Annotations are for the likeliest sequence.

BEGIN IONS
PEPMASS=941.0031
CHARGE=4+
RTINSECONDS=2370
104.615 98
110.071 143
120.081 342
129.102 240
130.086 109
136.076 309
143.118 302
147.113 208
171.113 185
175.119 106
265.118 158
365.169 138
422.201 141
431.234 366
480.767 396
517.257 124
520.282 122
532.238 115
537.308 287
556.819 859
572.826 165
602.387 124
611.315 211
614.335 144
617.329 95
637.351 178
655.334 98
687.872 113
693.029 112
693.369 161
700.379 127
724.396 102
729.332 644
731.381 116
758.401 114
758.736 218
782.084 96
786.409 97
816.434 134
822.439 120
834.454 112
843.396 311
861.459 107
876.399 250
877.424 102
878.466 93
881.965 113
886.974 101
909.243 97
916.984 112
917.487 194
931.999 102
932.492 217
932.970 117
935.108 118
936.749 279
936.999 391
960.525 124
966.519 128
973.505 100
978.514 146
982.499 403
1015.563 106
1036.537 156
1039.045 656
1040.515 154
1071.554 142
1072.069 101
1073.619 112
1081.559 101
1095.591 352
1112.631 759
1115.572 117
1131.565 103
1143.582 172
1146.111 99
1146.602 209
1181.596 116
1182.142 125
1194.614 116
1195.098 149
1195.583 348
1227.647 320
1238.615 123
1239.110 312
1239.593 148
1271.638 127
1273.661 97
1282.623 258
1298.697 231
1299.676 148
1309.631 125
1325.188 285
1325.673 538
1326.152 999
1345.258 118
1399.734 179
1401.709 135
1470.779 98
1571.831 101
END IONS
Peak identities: 147.113 -> y1 +K; 602.387 -> y5; 1015.563 -> y9; 1112.631 -> y10 +P; 556.819 -> y10^2; 1227.647 -> y11 +D; 614.335 -> y11^2; 1298.697 -> y12 +A; 1399.734 -> y13 +T; 700.379 -> y13^2; 1470.779 -> y14 +A; 1571.831 -> y15 +T; 786.409 -> y15^2; 611.315 -> b5; 724.396 -> b6 +L; 861.459 -> b7 +H; 431.234 -> b7^2; 960.525 -> b8 +V; 480.767 -> b8^2; 1073.619 -> b9 +L; 537.308 -> b9^2; 572.826 -> b10^2 +A; 637.351 -> b11^2 +E; 687.872 -> b12^2 +T; 731.381 -> b13^2 +S; 916.984 -> b17^2; 982.499 -> b18^2 +M; 655.334 -> b18^3; 1039.045 -> b19^2 +I; 693.029 -> b19^3; 1095.591 -> b20^2 +I; 1146.111 -> b21^2 +T; 1325.188 -> b25^2; 129.102 -> y1-H2O; 130.086 -> y1-NH3; 834.454 -> y16-NH3^2; 973.505 -> b18-H2O^2; 936.749 -> precursor-NH3^4; 143.118 -> internal-AV-CO; 171.113 -> internal-AV; 110.071 -> immonium H; 693.369 -> b19^3+i; 917.487 -> b17^2+i; 936.999 -> precursor-NH3^4+i
Suggested sequence: ELRPDLHVLAETSGKDAMIITATADPDQAVKDLVK
Estimated probability: 0.98
Molecular formula: C163H274N44O55S
Theoretical neutral mass: 3759.9717 Da
Precursor mass error: +3.1 ppm
Explained intensity: 49%
Bonds covered: 21 of 34
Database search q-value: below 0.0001
Protein's organism: Akkermansia muciniphila
Precursor neutral mass: 3759.983 Da

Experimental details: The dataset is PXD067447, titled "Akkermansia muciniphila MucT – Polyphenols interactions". Sample origin: Akkermansia muciniphila ATCC BAA-835. Sample conditions: strain: MucT (ATCC BAA-835); material: cells; medium: basal medium; treatment: vehicle control; time: 21 h. The peptides come from proteins digested with trypsin. Which instrument and fragmentation? Orbitrap Exploris 480 and HCD.